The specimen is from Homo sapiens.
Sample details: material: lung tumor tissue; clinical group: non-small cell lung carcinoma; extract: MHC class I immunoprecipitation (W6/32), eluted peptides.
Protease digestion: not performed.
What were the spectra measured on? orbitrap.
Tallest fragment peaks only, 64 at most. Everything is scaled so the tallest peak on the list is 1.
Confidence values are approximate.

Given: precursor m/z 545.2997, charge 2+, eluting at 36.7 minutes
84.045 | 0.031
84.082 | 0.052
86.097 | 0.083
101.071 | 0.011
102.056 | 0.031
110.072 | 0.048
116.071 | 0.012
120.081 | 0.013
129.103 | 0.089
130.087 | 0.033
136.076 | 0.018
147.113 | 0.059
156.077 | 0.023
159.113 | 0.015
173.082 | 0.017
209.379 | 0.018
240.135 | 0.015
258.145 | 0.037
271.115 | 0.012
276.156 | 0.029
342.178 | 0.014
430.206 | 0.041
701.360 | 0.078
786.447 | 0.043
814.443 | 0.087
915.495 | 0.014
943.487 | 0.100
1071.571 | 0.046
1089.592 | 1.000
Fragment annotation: 147.113 y1, 276.156 y2, 430.206 b4, 701.360 b7, 814.443 b8, 943.487 b9, 129.103 y1-H2O, 130.087 y1-NH3, 258.145 y2-H2O, 342.178 b7-H2O^2, 786.447 a8, 915.495 a9, 1089.592 prec, 84.045 immonium E-H2O, 84.082 immonium K-NH3, 86.097 immonium L/I, 102.056 immonium E
Best match: RSADLTGLEK, 90%
Chemical formula: C45H80N14O17
Bond coverage: 4 of 9
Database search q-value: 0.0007
Taxon: Homo sapiens
Residues the ladder does not order: R1-D4, L5-G7